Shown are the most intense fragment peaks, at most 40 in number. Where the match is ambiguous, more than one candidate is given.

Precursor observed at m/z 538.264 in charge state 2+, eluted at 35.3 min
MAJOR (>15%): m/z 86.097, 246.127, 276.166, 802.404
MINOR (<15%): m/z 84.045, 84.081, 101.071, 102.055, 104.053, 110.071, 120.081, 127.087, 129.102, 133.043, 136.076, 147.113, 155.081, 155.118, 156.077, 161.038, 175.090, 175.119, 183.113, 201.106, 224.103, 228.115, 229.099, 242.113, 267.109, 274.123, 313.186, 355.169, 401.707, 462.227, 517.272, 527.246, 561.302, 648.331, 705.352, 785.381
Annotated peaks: y1+ +R 175.119 | y2+ +T 276.166 | y4+ +AD 462.227 | y5+ +V 561.302 | y6+ +S 648.331 | y7+ +G 705.352 | y8+ +P 802.404 | y8++ 401.707 | b2+ +C[Carbamidomethyl]I 274.123 | y8-NH3+ 785.381 | a1+ 133.043 | a2+ 246.127 | int(PG-CO) 127.087 | int(PG) 155.081 | int(PGS-H2O) 224.103 | int(PGS) 242.113 | int(PGSVAD) 527.246 | immonium L/I 86.097
Potential peptides: {"C[Carbamidomethyl]IPGSVADTR": 0.99}
Modified residues: carbamidomethylation on C1; Molecular formula: C43H74N14O16S; Matched intensity: 75%; Observed mass: 1074.513 Da; Peptide ends: one end was not made by the enzyme; Order not shown by the fragments: C1-I2, A7-D8

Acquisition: Digested with trypsin. Spectra from Q Exactive HF.